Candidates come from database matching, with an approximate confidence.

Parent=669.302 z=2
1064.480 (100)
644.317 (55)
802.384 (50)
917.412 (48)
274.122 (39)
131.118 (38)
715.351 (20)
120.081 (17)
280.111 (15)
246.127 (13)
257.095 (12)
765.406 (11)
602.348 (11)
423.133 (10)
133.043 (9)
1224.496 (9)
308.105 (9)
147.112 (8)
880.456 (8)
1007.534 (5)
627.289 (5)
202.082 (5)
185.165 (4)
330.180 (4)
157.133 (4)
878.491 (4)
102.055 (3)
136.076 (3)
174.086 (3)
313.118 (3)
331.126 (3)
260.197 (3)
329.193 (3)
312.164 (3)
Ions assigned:
120.081  immonium F
133.043  immonium C(cam)
246.127  a2
274.122  b2
280.111  int(C(cam)F-CO)
308.105  int(C(cam)F)
312.164  y3-NH3
329.193  y3
423.133  int(C(cam)FD)
627.289  y6-NH3
644.317  y6
715.351  y7
802.384  y8
917.412  y9
1064.480  y10
Putative peptide: IC(cam)FDSAPMSGPR
Assignment confidence: confident
Molecular formula: C56H88N16O18S2; Intensity explained: 74%; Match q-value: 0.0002; Order not shown by the fragments: I1-C2, P7-S9, G10-R12

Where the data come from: The digestion used trypsin. Instrument: Q Exactive Plus.